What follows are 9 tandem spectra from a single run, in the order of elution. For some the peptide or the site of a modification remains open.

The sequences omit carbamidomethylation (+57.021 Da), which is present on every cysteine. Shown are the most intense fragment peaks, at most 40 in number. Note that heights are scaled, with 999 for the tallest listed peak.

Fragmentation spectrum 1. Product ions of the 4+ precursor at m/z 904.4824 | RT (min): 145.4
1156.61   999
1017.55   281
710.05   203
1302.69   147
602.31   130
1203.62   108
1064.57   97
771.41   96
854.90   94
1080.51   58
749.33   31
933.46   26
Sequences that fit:
1. IAHPLAGANTAWVPSPTAATLHALHYHKVDVQAR picked at isotope +1 | about even
Peaks accounted for: 1156.61 (y21^2+), 1017.55 (b11), 710.05 (y19^3+), 1302.69 (b13), 1203.62 (b12), 1064.57 (y19^2+), 771.41 (y21^3+)

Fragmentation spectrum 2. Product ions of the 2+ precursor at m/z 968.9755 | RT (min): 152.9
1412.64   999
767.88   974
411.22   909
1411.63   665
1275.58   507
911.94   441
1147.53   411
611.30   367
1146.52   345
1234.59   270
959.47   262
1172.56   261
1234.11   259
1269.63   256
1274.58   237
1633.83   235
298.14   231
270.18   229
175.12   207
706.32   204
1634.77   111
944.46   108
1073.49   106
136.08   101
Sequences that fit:
1. LPAEIHQTATFDSWYR picked at isotope +2 | highly likely
Backbone bonds with an ion: 6 of 15
Protein match: RNA helicase (hrpA, Q88EC0)
Peaks accounted for: 1412.64 (y11 M+1), 411.22 (b4), 1411.63 (y11), 1275.58 (y10 M+1), 1147.53 (y9 M+1), 611.30 (y4), 1146.52 (y9), 959.47 (precursor-NH3^2+), 1274.58 (y10), 298.14 (int PAE), 175.12 (y1), 706.32 (y11^2+), 136.08 (immonium Y)

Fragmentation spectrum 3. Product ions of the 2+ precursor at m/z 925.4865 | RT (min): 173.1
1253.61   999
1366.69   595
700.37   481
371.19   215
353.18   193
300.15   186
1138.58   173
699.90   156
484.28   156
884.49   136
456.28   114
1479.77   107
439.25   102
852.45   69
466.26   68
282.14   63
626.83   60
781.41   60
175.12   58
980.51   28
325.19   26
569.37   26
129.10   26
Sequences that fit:
1. EGLALLN(deam)GTQASTAYALR | almost certain
Precursor error: +0.2 ppm
Backbone bonds with an ion: 9 of 17
Protein match: Histidine ammonia-lyase (hutH, Q88CZ7)
Peaks accounted for: 1253.61 (y12), 1366.69 (y13), 371.19 (b4), 353.18 (b4-H2O), 300.15 (b3), 1138.58 (y11), 484.28 (b5), 456.28 (a5), 1479.77 (y14), 852.45 (y8), 466.26 (b5-H2O), 282.14 (b3-H2O), 781.41 (y7), 175.12 (y1), 980.51 (y9)

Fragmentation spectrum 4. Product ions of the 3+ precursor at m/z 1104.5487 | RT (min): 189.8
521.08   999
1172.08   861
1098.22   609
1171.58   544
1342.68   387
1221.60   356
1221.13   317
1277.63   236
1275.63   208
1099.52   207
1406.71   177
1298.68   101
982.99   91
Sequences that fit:
1. EALDAQELVHSTRVDTQAAGSMDQVIEQIR picked at isotope +1 | about even
Peaks accounted for: 1172.08 (y21^2+ M+1), 1098.22 (precursor-H2O^3+), 1171.58 (y21^2+), 1221.13 (y22^2+), 1277.63 (y23^2+), 1275.63 (y11), 982.99 (b18^2+)

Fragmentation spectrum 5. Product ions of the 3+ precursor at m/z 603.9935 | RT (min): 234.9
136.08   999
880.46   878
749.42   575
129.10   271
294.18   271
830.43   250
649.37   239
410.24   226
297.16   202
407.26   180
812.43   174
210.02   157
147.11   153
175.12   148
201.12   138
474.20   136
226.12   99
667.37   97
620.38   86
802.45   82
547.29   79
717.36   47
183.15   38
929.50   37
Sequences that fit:
1. LPQALGSYVMENVLFK picked at isotope +1 | highly likely
Backbone bonds with an ion: 9 of 15
Protein match: 2-methylcitrate dehydratase (prpD, Q88KF2)
Peaks accounted for: 136.08 (immonium Y), 880.46 (y7), 749.42 (y6), 129.10 (y1-H2O), 294.18 (y2), 830.43 (b8), 649.37 (b7-H2O), 410.24 (b4), 297.16 (int PQA), 407.26 (y3), 812.43 (b8-H2O), 147.11 (y1), 474.20 (int VMEN), 226.12 (int PQ), 667.37 (b7), 620.38 (y5), 802.45 (a8), 183.15 (a2), 929.50 (b9)

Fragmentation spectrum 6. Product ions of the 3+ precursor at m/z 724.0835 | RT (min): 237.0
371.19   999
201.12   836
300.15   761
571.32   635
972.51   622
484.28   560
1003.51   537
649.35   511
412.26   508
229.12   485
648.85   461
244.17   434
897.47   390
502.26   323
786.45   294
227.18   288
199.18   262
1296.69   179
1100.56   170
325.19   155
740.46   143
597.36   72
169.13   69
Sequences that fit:
1. LLEQLDSMNPRLATGILRK picked at isotope +2 | less likely
Peaks accounted for: 484.28 (b4), 786.45 (y14^2+), 227.18 (b2), 199.18 (a2), 597.36 (b5)

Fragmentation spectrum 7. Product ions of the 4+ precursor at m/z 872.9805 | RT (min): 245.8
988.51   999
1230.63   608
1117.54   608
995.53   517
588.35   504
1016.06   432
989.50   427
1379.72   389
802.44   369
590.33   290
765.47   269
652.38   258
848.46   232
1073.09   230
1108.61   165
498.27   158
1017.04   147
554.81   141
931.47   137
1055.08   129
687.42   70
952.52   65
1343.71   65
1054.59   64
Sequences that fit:
1. LAAHLDVQFIAAEPGKLQQIILEGEDVSNVIR picked at isotope +2 | more likely than not
2. LAAHLDVQFIAAEPGKLQ(deam)QIILEGEDVSNVIR picked at isotope +1 | less likely
The 1 Da shift has two readings: isotope or deamidation.
Protein match: Cytidylate kinase (cmk, Q88M04)
Peaks accounted for, assuming the first: 988.51 (y9), 1230.63 (y11), 1117.54 (y10), 995.53 (b9), 588.35 (y5), 1016.06 (b19^2+), 1379.72 (b13), 802.44 (y7), 590.33 (b11^2+), 652.38 (int PGKLQQ), 848.46 (b8), 1108.61 (b10), 498.27 (b9^2+), 554.81 (b10^2+), 931.47 (y8), 687.42 (y6), 1343.71 (y12), 1054.59 (y19^2+)

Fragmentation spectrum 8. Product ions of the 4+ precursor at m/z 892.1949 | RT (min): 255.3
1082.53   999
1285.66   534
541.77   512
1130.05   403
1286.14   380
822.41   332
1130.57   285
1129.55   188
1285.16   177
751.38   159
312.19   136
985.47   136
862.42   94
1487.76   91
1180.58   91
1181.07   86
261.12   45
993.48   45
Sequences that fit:
1. LLGSDDVYMPITPMFHVHAWGIPYAATLMGMK picked at isotope +3 | about even
Peaks accounted for: 1082.53 (y10), 1285.66 (y23^2+ M+1), 541.77 (y10^2+), 1130.05 (y20^2+ M+1), 822.41 (y8), 1129.55 (y20^2+), 1285.16 (y23^2+), 751.38 (y7), 312.19 (int PIT), 985.47 (y9), 261.12 (y2-NH3)

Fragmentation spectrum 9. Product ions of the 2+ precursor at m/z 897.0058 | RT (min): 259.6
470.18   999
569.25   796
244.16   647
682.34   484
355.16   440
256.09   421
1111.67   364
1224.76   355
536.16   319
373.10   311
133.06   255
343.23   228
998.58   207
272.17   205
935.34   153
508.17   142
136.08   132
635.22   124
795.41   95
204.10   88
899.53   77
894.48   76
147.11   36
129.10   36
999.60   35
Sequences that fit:
1. SN(-nh3)AVDVIIVDSVAALVPK | more likely than not
Peaks accounted for: 470.18 (b5), 569.25 (b6), 244.16 (y2), 682.34 (b7), 355.16 (b4), 256.09 (b3), 1111.67 (y11), 1224.76 (y12), 343.23 (y3), 998.58 (y10), 795.41 (b8), 894.48 (b9), 147.11 (y1), 129.10 (y1-H2O)

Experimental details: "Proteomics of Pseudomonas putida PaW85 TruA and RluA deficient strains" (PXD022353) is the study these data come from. This one is from Pseudomonas putida KT2440. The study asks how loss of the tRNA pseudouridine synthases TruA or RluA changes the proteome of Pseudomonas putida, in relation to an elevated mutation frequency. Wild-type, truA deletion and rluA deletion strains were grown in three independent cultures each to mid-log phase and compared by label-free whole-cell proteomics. Cells grown in M9 glucose + casamino acids to mid-log (OD580 ~1.0); whole-cell proteome trypsin digested; label-free LC-MS/MS on Agilent 1200 nanoLC with LTQ Orbitrap XL; MaxQuant/Perseus quantification. Experimental condition: strain: PaW85 (KT2440 isogenic); material: whole cells; genotype: wild type; medium: M9 glucose + casamino acids; time: mid-log phase. Digestion of the proteins employed trypsin. Instrument: LTQ Orbitrap XL.